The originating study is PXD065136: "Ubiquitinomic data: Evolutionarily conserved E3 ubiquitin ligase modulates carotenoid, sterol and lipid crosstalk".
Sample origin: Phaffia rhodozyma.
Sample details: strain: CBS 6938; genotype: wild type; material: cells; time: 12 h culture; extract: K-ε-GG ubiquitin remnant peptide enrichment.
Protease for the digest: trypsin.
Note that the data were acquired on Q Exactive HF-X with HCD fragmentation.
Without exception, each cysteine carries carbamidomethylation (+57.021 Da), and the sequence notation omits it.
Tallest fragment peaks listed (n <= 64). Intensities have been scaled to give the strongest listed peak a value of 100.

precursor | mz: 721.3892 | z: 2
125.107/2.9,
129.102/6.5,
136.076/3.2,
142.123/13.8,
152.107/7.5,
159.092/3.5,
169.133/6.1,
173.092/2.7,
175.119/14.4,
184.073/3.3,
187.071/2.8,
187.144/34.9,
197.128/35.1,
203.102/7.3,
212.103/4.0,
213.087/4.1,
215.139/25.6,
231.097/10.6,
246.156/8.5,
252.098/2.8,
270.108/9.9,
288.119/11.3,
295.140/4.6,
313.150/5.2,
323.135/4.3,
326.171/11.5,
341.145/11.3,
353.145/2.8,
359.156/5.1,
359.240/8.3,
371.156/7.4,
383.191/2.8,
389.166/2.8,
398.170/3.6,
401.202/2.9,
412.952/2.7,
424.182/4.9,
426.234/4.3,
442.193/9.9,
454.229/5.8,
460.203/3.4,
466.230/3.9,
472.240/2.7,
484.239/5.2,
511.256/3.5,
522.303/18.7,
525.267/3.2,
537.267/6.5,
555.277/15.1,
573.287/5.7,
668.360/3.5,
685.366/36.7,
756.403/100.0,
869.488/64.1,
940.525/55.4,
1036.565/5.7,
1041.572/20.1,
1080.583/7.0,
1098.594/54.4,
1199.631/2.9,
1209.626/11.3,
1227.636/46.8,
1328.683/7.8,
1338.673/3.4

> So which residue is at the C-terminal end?
Arginine [R].

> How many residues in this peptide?
13 residues long.

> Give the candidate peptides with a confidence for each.
LTEGTAIAYYLAR
Assignment confidence: 99%

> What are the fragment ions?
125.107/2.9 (?),
129.102/6.5 (?),
136.076/3.2 (imm Y),
142.123/13.8 (?),
152.107/7.5 (?),
159.092/3.5 (?),
169.133/6.1 (?),
173.092/2.7 (int(TA)),
175.119/14.4 (y1+),
184.073/3.3 (?),
187.071/2.8 (int(EG)),
187.144/34.9 (a2+),
197.128/35.1 (b2-H2O+),
203.102/7.3 (int(TE-CO)),
212.103/4.0 (?),
213.087/4.1 (int(TE-H2O)),
215.139/25.6 (b2+),
231.097/10.6 (int(TE)),
246.156/8.5 (y2+),
252.098/2.8 (?),
270.108/9.9 (int(TEG-H2O)),
288.119/11.3 (int(TEG)),
295.140/4.6 (?),
313.150/5.2 (?),
323.135/4.3 (?),
326.171/11.5 (b3-H2O+),
341.145/11.3 (?),
353.145/2.8 (?),
359.156/5.1 (int(EGTA)),
359.240/8.3 (y3+),
371.156/7.4 (?),
383.191/2.8 (b4-H2O+),
389.166/2.8 (int(TEGT)),
398.170/3.6 (int(AYY)),
401.202/2.9 (b4+),
412.952/2.7 (?),
424.182/4.9 (?),
426.234/4.3 (?),
442.193/9.9 (?),
454.229/5.8 (?),
460.203/3.4 (?),
466.230/3.9 (?),
472.240/2.7 (?),
484.239/5.2 (b5-H2O+),
511.256/3.5 (int(IAYY)),
522.303/18.7 (y4+),
525.267/3.2 (?),
537.267/6.5 (?),
555.277/15.1 (b6-H2O+),
573.287/5.7 (b6+),
668.360/3.5 (b7-H2O+),
685.366/36.7 (y5+),
756.403/100.0 (y6+),
869.488/64.1 (y7+),
940.525/55.4 (y8+),
1036.565/5.7 (?),
1041.572/20.1 (y9+),
1080.583/7.0 (y10-H2O+),
1098.594/54.4 (y10+),
1199.631/2.9 (?),
1209.626/11.3 (y11-H2O+),
1227.636/46.8 (y11+),
1328.683/7.8 (y12+),
1338.673/3.4 (?)

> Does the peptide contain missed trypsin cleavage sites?
There are none.

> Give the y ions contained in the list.
y1, y2, y3, y4, y5, y6, y7, y8, y9, y10, y11 and y12.

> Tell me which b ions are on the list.
b2, b4 and b6.

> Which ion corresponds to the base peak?
m/z 756.403 is due to y6+, that is, the last 6 residues (AYYLAR), charge 1+.